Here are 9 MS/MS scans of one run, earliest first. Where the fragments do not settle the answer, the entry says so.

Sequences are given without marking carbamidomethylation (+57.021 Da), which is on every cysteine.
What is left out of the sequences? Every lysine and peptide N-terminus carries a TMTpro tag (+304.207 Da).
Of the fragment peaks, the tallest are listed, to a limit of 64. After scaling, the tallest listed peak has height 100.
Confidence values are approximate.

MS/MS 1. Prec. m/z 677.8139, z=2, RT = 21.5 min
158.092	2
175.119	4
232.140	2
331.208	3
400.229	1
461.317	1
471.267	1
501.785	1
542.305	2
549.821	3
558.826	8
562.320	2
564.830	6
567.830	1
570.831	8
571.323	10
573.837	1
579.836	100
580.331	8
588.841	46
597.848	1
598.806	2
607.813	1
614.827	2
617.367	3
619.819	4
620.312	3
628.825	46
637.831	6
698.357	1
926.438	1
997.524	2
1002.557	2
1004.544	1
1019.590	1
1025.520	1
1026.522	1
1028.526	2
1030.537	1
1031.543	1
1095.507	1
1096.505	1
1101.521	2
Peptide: RS(ph)SAAS(ph)VGR (low, 50%) / RSS(ph)AAS(ph)VGR (low, 50%)
The doubt is over which residue is modified.
Annotation (best match): 628.825 (parent-H3PO4++), 175.119 (y1+), 617.367 (b3-H3PO4+), 331.208 (y3+), 542.305 (y6-H3PO4+), 158.092 (y1-NH3+), 232.140 (y2+), 461.317 (b1+), 400.229 (y4-H3PO4+), 471.267 (y5-H3PO4+), 1026.522 (b7-H3PO4+ 13C), 1025.520 (b7-H3PO4+), 926.438 (b6-H3PO4+)

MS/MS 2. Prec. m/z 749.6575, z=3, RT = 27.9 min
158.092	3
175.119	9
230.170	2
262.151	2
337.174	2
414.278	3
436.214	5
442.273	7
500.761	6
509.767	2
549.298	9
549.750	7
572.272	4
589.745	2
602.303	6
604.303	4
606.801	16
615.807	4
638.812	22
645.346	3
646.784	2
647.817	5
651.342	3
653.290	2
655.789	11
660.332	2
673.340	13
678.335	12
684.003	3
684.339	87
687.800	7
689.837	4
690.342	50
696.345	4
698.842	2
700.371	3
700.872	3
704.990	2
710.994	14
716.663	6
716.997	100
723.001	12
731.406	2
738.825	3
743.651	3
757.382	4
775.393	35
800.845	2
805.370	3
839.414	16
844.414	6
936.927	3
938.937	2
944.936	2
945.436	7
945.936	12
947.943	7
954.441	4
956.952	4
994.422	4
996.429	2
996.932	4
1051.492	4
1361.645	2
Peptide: HCAPS(ph)PDRS(ph)PELSSSR (very high, 99%)
PTMs: phosphorylation on S5 and phosphorylation on S9
Annotation: 716.997 (parent-H3PO4+++), 775.393 (y7+), 606.801 (y11-H3PO4++), 839.414 (b5-H3PO4+), 673.340 (b3+), 678.335 (y6+), 655.789 (y11++), 549.298 (y5+), 175.119 (y1+), 442.273 (b1+), 687.800 (b9-H3PO4++), 549.750 (y9++), 844.414 (y8-H3PO4+), 500.761 (y9-H3PO4++), 602.303 (b2+), 436.214 (y4+), 1051.492 (b7-H3PO4+), 757.382 (y7-H2O+), 604.303 (b8-H3PO4++), 738.825 (y13-H3PO4++), 645.346 (a3+), 414.278 (a1+), 158.092 (y1-NH3+), 743.651 (parent-H2O+++), 800.845 (b11-H3PO4++), 646.784 (y11-H2O++), 337.174 (b3++), 660.332 (y6-H2O+), 262.151 (y2+), 653.290 (b8++)

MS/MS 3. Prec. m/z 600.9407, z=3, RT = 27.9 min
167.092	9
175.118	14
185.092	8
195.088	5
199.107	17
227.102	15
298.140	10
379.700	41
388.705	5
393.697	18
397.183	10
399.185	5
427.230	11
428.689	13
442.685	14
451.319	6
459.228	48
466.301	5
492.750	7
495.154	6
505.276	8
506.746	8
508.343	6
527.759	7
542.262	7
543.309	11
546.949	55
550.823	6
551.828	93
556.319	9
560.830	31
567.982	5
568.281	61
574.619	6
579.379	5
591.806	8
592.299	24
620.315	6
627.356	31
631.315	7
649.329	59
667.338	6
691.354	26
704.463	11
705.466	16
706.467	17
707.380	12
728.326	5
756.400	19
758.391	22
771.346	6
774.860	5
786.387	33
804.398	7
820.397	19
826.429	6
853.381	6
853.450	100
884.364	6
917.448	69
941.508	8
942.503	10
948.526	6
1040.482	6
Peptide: SMS(ph)GHPEAAQM(ox)VR (low, 60%) / S(ph)MSGHPEAAQM(ox)VR (very low, 35%)
The doubt is over which residue is modified.
Annotation (best match): 853.450 (y8-CH4SO+), 917.448 (y8+), 568.281 (parent-H3PO4+++), 649.329 (b4-H3PO4+), 459.228 (y8++), 786.387 (b5-H3PO4+), 627.356 (y6-CH4SO+), 691.354 (y6+), 820.397 (y7+), 756.400 (y7-CH4SO+), 393.697 (b5-H3PO4++), 175.118 (y1+), 442.685 (b5++), 427.230 (y8-CH4SO++), 298.140 (PEA internal), 556.319 (y5-CH4SO+), 505.276 (b2-H2O+), 506.746 (b7-H3PO4++), 527.759 (y9++), 542.262 (b8-H3PO4++), 884.364 (b5+), 620.315 (y5+)

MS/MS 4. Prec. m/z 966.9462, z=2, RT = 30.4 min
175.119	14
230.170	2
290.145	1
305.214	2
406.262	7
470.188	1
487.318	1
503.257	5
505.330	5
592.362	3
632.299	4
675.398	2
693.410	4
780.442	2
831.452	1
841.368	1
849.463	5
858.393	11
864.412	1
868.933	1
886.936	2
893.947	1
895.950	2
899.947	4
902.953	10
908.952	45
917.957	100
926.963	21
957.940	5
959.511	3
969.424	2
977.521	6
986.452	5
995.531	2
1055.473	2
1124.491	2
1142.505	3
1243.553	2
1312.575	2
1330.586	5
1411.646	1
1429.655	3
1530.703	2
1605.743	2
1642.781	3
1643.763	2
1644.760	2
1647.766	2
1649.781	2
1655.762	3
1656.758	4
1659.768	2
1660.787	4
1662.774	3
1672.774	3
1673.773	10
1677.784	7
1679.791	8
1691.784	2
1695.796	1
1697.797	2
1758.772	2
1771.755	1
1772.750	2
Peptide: TVSTSS(ph)QPEENVDR (very high, 98%)
PTMs: phosphorylation on S6
Annotation: 917.957 (parent-H3PO4++), 175.119 (y1+), 858.393 (y7+), 406.262 (b1+), 977.521 (b7-H3PO4+), 503.257 (y4+), 849.463 (b6-H3PO4+), 1330.586 (y12-H3PO4+), 986.452 (y8+), 505.330 (b2+), 957.940 (parent-H2O++), 1660.787 (b13-H3PO4+), 693.410 (b4+), 632.299 (y5+), 592.362 (b3+), 1429.655 (y13-H3PO4+), 1142.505 (y10-H3PO4+), 969.424 (y8-NH3+), 780.442 (b5+), 1243.553 (y11-H3PO4+), 305.214 (tag ion), 1055.473 (y9-H3PO4+), 1758.772 (b13+), 675.398 (b4-H2O+), 841.368 (y7-NH3+), 470.188 (PEEN internal), 290.145 (y2+), 487.318 (b2-H2O+)

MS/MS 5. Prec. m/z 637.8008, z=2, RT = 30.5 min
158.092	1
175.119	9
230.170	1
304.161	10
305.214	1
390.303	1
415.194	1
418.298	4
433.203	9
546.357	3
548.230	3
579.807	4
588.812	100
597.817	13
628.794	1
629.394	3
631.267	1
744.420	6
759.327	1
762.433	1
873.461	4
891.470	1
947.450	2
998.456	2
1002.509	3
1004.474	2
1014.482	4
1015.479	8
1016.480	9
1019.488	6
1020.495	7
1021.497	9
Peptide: LQT(ph)DEER (very high, 99%)
PTMs: phosphorylation on T3
Annotation: 588.812 (parent-H3PO4++), 304.161 (y2+), 433.203 (y3+), 175.119 (y1+), 744.420 (b4-H3PO4+), 873.461 (b5-H3PO4+), 418.298 (b1+), 548.230 (y4+), 629.394 (b3-H3PO4+), 1002.509 (b6-H3PO4+), 546.357 (b2+), 415.194 (y3-H2O+), 158.092 (y1-NH3+), 628.794 (parent-H2O++), 631.267 (y5-H3PO4+), 759.327 (y6-H3PO4+), 305.214 (tag ion), 390.303 (a1+)

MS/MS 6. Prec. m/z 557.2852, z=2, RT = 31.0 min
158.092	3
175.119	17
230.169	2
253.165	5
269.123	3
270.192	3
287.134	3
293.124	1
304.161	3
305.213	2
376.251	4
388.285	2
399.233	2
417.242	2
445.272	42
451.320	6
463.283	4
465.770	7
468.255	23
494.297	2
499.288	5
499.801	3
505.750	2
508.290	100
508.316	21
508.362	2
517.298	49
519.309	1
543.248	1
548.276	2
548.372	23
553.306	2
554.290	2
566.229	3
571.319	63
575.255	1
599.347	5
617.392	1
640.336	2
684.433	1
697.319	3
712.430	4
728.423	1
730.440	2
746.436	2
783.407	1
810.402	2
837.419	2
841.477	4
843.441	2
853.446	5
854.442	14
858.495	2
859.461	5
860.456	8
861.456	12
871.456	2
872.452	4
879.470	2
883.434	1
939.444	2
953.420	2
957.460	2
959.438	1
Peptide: AS(ph)PGLER (very high, 99%)
PTMs: phosphorylation on S2
Annotation: 508.290 (parent-H3PO4++), 571.319 (y5+), 445.272 (b2-H3PO4+), 175.119 (y1+), 599.347 (b4-H3PO4+), 376.251 (b1+), 712.430 (b5-H3PO4+), 841.477 (b6-H3PO4+), 304.161 (y2+), 287.134 (y2-NH3+), 697.319 (b4+), 158.092 (y1-NH3+), 554.290 (y5-NH3+), 548.276 (parent-H2O++), 399.233 (y3-H2O+), 305.213 (tag ion), 553.306 (y5-H2O+), 417.242 (y3+), 939.444 (b6+), 810.402 (b5+), 640.336 (y6-H3PO4+), 543.248 (b2+)

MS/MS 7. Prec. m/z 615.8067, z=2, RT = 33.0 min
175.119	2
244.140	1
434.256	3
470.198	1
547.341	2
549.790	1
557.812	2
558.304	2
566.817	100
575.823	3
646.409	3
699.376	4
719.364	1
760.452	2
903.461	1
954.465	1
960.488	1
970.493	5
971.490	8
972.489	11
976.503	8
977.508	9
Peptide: EIVNES(ph)R (very high, 99%)
PTMs: phosphorylation on S6
Annotation: 566.817 (parent-H3PO4++), 699.376 (y6-H3PO4+), 434.256 (b1+), 646.409 (b3+), 547.341 (b2+), 175.119 (y1+), 760.452 (b4+), 244.140 (y2-H3PO4+)

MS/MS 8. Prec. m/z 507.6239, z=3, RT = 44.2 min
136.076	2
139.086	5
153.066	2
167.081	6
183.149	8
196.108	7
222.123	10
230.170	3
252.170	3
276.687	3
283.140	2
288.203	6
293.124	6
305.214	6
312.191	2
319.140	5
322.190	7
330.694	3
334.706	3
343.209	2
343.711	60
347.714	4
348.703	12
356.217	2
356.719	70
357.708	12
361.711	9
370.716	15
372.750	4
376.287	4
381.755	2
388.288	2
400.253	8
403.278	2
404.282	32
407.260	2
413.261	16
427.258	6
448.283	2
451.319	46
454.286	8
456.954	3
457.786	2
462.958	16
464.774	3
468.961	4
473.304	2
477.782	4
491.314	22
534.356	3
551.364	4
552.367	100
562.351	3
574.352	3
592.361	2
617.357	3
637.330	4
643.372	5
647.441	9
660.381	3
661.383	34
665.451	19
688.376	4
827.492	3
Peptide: VSTS(ph)PLTK (very high, 98%)
PTMs: phosphorylation on S4
Annotation: 552.367 (y2+), 451.319 (y1+), 661.383 (b4-H3PO4+), 404.282 (b1+), 491.314 (b2+), 665.451 (y3+), 647.441 (y3-H2O+), 305.214 (tag ion), 372.750 (y4-H2O++), 376.287 (a1+), 574.352 (b3-H2O+), 276.687 (y2++), 534.356 (y2-H2O+), 473.304 (b2-H2O+), 592.361 (b3+), 381.755 (y4++), 312.191 (PLT internal)

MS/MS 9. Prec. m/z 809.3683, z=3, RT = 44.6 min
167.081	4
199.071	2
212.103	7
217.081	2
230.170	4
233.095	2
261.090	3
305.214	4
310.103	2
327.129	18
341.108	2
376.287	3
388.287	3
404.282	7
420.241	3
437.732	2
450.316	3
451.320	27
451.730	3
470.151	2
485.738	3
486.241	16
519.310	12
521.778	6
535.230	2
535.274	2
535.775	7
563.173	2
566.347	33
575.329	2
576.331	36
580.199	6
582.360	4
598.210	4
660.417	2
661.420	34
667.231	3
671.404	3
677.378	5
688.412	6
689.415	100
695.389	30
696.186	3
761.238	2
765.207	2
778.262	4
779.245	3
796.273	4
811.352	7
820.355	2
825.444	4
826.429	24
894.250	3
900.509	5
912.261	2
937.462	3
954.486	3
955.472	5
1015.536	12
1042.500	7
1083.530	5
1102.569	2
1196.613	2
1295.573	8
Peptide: VDGIPNDSS(ph)DSEMEDK (high, 85%) / VDGIPNDS(ph)SDSEMEDK (very low, 10%) / VDGIPNDSSDS(ph)EMEDK (very low, 5%)
The doubt is over which residue is modified.
PTMs: phosphorylation on S9
Annotation (best match): 689.415 (b4+), 576.331 (b3+), 661.420 (a4+), 566.347 (y2+), 695.389 (y3+), 451.320 (y1+), 826.429 (y4+), 327.129 (PND internal), 519.310 (b2+), 1015.536 (b7+), 404.282 (b1+), 212.103 (PN internal), 1042.500 (y6+), 955.472 (y5+), 900.509 (b6+), 677.378 (y3-H2O+), 305.214 (tag ion), 937.462 (y5-H2O+), 671.404 (b4-H2O+), 261.090 (EM internal), 376.287 (a1+), 696.186 (PNDSS(ph)D internal), 217.081 (SE internal), 820.355 (y12-H3PO4++), 199.071 (SE-H2O internal), 233.095 (EM-CO internal), 1102.569 (b8+)

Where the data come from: Organism(s): Homo sapiens. SDS lysis, reduction/alkylation, methanol/chloroform precipitation, Lys-C/trypsin digestion, Fe-NTA phosphopeptide enrichment, TMTpro 18plex labelling, high-pH reversed-phase fractionation into 24 fractions, LC-MS/MS on Orbitrap Ascend. Sample details: run type: fraction series; extract: Fe-NTA phosphopeptide enrichment; fraction: 7. Peptides were produced with trypsin as the protease. Acquisition details: instrument Orbitrap Ascend, fragmentation HCD.